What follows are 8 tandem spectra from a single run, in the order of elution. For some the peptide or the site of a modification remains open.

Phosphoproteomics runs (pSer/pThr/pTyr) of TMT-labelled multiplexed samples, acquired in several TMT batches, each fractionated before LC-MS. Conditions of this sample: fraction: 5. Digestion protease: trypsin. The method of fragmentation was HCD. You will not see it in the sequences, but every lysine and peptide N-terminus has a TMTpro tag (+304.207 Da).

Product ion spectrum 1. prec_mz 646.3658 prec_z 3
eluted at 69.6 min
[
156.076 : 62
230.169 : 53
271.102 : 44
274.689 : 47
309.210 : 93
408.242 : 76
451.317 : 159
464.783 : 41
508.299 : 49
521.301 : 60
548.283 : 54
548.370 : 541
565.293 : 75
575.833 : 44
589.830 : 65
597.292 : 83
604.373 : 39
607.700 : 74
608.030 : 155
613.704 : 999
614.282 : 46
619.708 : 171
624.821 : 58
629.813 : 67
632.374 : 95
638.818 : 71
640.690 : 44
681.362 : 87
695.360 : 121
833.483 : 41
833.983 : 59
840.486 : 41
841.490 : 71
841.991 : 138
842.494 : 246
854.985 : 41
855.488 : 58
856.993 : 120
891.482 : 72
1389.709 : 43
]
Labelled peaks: 274.689 [y2^2], 309.210 [b2^2], 408.242 [b4-98^2], 451.317 [y1], 464.783 [b5-98^2], 508.299 [b6-98^2], 548.283 [b6-18^2], 548.370 [y2], 589.830 [b7-98^2], 613.704 [p-98^3], 629.813 [b7-18^2], 638.818 [b7^2], 640.690 [p-17^3], 695.360 [b8^2], 1389.709 [b8]
Top candidate: RRES(+79.97)LSYIPK, probability 0.95
Mods: phosphorylation on S4 | Backbone bonds with an ion: 4 of 9

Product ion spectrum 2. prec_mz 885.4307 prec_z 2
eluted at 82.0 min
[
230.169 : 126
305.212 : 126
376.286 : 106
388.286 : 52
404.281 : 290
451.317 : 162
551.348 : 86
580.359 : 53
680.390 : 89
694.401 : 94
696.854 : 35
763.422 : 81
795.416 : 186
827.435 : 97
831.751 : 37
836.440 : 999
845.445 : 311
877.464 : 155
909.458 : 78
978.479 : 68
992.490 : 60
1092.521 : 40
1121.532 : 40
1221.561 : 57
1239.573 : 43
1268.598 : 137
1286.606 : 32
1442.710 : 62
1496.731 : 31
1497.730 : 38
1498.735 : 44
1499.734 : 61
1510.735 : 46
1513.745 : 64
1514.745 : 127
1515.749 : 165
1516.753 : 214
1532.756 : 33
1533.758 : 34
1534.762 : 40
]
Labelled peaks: 305.212 [cleaved tag], 376.286 [a1], 404.281 [b1], 451.317 [y1], 551.348 [b2], 580.359 [y2], 680.390 [b3], 694.401 [y3], 763.422 [y4-98], 795.416 [b4], 836.440 [p-98^2], 877.464 [y5-98], 909.458 [b5], 978.479 [b6-98], 992.490 [y6-98], 1092.521 [b7-98], 1121.532 [y7-98], 1221.561 [b8-98], 1268.598 [y8-98]
Top candidate: VFEDNS(+79.97)NEK, probability 0.99
Mods: phosphorylation on S6 | Backbone bonds with an ion: 8 of 8

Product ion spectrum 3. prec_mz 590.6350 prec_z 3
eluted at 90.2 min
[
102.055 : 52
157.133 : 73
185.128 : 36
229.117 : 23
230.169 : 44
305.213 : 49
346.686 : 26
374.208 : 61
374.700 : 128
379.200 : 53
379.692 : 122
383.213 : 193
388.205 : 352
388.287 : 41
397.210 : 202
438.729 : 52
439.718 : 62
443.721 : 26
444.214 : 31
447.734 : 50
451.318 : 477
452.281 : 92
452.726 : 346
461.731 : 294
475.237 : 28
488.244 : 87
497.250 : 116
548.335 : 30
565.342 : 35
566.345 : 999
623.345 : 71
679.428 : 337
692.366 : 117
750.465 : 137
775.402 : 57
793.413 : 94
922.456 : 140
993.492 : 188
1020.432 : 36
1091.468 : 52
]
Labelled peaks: 102.055 [imm(E)], 157.133 [AL-28 internal], 185.128 [AL internal], 229.117 [LD internal], 305.213 [cleaved tag], 451.318 [y1], 452.281 [b1], 548.335 [y2-18], 566.345 [y2], 623.345 [b3], 679.428 [y3], 692.366 [b4-98], 750.465 [y4], 793.413 [b5-98], 922.456 [b6-98], 993.492 [b7-98], 1020.432 [b6], 1091.468 [b7]
Top candidate: FNGS(+79.97)TEALDK, probability 0.95
Mods: phosphorylation on S4 | Backbone bonds with an ion: 6 of 9

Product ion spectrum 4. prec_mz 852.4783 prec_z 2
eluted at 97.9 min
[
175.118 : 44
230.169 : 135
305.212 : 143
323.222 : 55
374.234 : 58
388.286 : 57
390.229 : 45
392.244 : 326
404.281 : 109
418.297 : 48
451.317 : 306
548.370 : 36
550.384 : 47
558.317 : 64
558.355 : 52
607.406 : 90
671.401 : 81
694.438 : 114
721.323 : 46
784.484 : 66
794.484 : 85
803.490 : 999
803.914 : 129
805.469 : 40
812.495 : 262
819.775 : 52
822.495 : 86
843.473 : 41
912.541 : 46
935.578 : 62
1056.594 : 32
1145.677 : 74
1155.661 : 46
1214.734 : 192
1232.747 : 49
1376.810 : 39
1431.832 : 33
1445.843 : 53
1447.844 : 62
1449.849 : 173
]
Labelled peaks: 305.212 [cleaved tag], 392.244 [b1], 451.317 [y1], 550.384 [y2], 558.317 [b3-98], 607.406 [y3], 671.401 [b4-98], 694.438 [y4], 784.484 [b5-98], 803.490 [p-98^2], 805.469 [y5-17], 822.495 [y5], 843.473 [p-18^2], 912.541 [b6-98], 935.578 [y6], 1056.594 [b8-98], 1155.661 [b9-98], 1214.734 [y9-98]
Top candidate: SPS(+79.97)LLQSGVK, probability 0.70; else S(+79.97)PSLLQSGVK, probability 0.25
Localization is not certain.

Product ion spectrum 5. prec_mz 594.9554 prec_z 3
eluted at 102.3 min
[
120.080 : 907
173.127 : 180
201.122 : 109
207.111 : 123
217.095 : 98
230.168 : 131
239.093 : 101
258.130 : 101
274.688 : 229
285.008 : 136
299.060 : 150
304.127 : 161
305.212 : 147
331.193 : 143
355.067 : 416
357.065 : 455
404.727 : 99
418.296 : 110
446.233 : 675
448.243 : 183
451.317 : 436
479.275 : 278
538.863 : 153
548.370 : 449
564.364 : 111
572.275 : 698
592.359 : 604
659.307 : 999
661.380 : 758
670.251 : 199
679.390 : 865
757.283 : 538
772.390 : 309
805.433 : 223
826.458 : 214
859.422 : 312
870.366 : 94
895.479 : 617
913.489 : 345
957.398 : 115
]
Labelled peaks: 120.080 [imm(F)], 173.127 [SL-28 internal], 201.122 [SL internal], 258.130 [y5-98^2], 305.212 [cleaved tag], 446.233 [y4], 479.275 [b2], 564.364 [a3], 572.275 [y6-98], 592.359 [b3], 659.307 [y7-98], 661.380 [b4-18], 670.251 [y6], 679.390 [b4], 757.283 [y7], 772.390 [y8-98], 826.458 [b5], 859.422 [y9-98], 870.366 [y8], 895.479 [b6-18], 913.489 [b6], 957.398 [y9]
Top candidate: SSLSFSLSGS(+79.97)PSSR, probability 0.95
Mods: phosphorylation on S10 | Backbone bonds with an ion: 8 of 13

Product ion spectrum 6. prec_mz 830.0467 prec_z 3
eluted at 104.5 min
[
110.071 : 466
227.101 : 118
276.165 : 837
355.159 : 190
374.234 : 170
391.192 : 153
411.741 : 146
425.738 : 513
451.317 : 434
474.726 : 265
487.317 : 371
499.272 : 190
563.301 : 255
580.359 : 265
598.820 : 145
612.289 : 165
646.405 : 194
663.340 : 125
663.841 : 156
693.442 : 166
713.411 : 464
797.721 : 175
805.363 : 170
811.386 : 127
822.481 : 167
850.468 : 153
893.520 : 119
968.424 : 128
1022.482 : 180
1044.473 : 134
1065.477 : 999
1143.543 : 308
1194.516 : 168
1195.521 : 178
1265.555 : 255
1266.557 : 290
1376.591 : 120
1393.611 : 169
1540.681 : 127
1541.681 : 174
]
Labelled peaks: 110.071 [imm(H)], 227.101 [PE internal], 276.165 [y2], 391.192 [y3], 425.738 [b5-98^2], 474.726 [b5^2], 487.317 [b2-98], 499.272 [b6-98^2], 563.301 [b7-98^2], 598.820 [b8-98^2], 612.289 [b7^2], 663.340 [b9-98^2], 663.841 [b9-98^2 iso1], 713.411 [b4-98], 805.363 [y7], 811.386 [b4], 850.468 [b5-98], 968.424 [y8], 1065.477 [y9], 1194.516 [y10], 1195.521 [y10 iso1], 1265.555 [y11], 1266.557 [y11 iso1], 1376.591 [y12-17], 1393.611 [y12], 1540.681 [y13], 1541.681 [y13 iso1]
Top candidate: S(+79.97)LPEHFQAEPYGLEDDTR, probability 0.99
Mods: phosphorylation on S1 | Backbone bonds with an ion: 10 of 17

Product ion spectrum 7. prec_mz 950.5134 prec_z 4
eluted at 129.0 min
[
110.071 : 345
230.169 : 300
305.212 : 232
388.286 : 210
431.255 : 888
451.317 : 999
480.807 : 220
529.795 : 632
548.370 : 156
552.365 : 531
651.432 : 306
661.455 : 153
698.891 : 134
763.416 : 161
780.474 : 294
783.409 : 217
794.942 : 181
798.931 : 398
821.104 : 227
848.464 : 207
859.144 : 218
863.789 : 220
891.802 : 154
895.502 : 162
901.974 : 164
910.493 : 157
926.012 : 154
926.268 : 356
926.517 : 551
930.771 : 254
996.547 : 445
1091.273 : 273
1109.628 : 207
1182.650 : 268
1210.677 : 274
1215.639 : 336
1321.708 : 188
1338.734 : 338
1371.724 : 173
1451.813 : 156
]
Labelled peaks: 110.071 [imm(H)], 305.212 [cleaved tag], 431.255 [b2-98], 451.317 [y1], 480.807 [b4-98^2], 529.795 [b4^2], 552.365 [y2], 651.432 [y3], 698.891 [b8^2], 763.416 [b9^2], 780.474 [y4], 783.409 [b18^3], 794.942 [y11^2], 798.931 [b10^2], 821.104 [b19^3], 848.464 [b11^2], 863.789 [b20^3], 895.502 [y5], 926.012 [p-98^4], 926.268 [p-98^4 iso1], 926.517 [p-98^4 iso2], 996.547 [y6], 1109.628 [y7], 1210.677 [y8], 1321.708 [y9-17], 1338.734 [y9], 1451.813 [y10]
Top candidate: GS(+79.97)PKPAAVEAVTAAGSQHIQTLTDEVTK, probability 0.95
Mods: phosphorylation on S2 | Backbone bonds with an ion: 16 of 27

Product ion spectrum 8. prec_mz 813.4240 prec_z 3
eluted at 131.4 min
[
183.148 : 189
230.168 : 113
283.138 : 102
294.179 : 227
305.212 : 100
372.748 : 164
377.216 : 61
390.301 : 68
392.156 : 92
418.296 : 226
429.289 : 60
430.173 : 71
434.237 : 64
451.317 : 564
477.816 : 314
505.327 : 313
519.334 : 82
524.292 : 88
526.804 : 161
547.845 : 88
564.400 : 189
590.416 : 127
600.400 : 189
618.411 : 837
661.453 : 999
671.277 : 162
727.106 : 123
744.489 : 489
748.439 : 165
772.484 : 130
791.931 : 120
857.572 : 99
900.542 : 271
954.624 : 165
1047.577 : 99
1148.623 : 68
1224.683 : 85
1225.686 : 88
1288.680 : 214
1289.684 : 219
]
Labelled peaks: 283.138 [PGQ internal], 305.212 [cleaved tag], 372.748 [y4-98^2], 390.301 [a1], 392.156 [T(+79.97)PI internal], 418.296 [b1], 429.289 [y5-98^2], 430.173 [PGQM(+15.99) internal], 451.317 [y1], 477.816 [y6-98^2], 505.327 [b2], 526.804 [y6^2], 564.400 [y2], 590.416 [a3], 600.400 [b3-18], 618.411 [b3], 661.453 [y3], 744.489 [y4-98], 772.484 [b5], 857.572 [y5-98], 900.542 [b6], 954.624 [y6-98], 1047.577 [b7], 1148.623 [b8], 1288.680 [b10-98], 1289.684 [b10-98 iso1]
Top candidate: ISLPGQM(+15.99)TGT(+79.97)PIT(+79.97)PLK, probability 0.95
Mods: oxidation on M7, phosphorylation on T10 and phosphorylation on T13 | Backbone bonds with an ion: 11 of 15